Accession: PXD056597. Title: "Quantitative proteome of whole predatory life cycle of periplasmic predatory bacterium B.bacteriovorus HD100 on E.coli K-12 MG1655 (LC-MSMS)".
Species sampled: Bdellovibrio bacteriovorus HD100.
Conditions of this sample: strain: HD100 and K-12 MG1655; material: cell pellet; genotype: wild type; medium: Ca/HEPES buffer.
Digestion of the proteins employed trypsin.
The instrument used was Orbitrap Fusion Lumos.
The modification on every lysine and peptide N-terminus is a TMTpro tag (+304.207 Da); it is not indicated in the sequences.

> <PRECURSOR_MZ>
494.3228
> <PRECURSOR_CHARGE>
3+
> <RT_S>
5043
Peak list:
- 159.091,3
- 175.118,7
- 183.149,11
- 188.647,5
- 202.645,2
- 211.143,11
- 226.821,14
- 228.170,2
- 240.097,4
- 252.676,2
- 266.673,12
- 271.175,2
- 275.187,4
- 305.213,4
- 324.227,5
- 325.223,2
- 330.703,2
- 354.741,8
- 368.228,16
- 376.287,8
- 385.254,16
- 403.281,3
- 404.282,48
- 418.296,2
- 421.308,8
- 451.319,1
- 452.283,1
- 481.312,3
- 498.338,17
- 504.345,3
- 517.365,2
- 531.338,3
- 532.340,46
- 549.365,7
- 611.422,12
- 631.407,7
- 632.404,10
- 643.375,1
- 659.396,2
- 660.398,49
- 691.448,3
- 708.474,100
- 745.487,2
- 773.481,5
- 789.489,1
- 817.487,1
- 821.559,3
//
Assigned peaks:
175.118: y1 +R
385.254: y3 +PL
498.338: y4 +L
611.422: y5 +L
708.474: y6 +P
354.741: y6^2
821.559: y7 +L
404.282: b1 +V
532.340: b2 +Q
660.398: b3 +Q
773.481: b4 +L
271.175: y2-NH3
368.228: y3-NH3
481.312: y4-NH3
691.448: y6-NH3
643.375: b3-NH3
376.287: a1
504.345: a2
632.404: a3
745.487: a4
183.149: int. LP-CO
211.143: int. LP
324.227: int. LPL
452.283: int. QLPL
305.213: tag ion
Hits:
1) VQQLPLLPLR (very strong, 99%)
Mods: only the fixed ones
Formula: C63[13C]7H122N16[15N]2O16
Theoretical neutral mass: 1479.9462 Da
Precursor mass error: +0.3 ppm
Neutral mass: 1479.947 Da
Residues the ladder does not order: P8-L9